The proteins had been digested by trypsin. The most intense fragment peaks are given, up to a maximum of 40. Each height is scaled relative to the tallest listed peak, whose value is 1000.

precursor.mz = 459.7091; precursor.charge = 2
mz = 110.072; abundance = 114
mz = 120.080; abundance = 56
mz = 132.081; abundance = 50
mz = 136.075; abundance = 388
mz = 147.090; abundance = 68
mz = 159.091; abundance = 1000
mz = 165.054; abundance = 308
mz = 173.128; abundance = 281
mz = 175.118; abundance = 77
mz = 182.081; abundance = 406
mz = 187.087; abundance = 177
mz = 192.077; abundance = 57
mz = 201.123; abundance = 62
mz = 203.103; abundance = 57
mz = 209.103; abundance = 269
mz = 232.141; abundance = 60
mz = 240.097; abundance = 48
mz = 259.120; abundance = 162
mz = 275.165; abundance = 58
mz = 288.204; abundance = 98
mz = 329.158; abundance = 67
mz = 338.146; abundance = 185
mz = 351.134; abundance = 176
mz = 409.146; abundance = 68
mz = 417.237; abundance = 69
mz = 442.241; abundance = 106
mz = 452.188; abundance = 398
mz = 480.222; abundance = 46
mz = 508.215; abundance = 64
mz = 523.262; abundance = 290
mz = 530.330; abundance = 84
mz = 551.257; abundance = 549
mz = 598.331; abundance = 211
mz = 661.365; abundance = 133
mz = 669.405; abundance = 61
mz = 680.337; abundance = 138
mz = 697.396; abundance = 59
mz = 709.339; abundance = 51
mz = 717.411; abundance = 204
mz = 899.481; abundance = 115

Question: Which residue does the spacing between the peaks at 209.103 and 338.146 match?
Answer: The residue matching the gap of 129.043 is glutamate (E), residue mass 129.043.

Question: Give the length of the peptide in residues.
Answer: A total of 7 residues.

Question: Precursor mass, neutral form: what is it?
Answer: Subtract 1.00728 from the m/z and multiply the result by 2: 917.404 Da.

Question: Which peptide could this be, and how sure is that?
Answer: AHENVWY
Probability correct: 98%

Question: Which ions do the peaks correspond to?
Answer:
immonium H	110.072
immonium Y	136.075
immonium W	159.091
y1	182.081
b2	209.103
b3	338.146
b4	452.188
internal-HENV	480.222
a5	523.262
b5	551.257

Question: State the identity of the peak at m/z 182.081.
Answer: m/z 182.081 is identified as y1, representing the last residue (Y), charge 1+.

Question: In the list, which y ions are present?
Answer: y1.

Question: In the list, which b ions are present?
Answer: b2, b3, b4 and b5.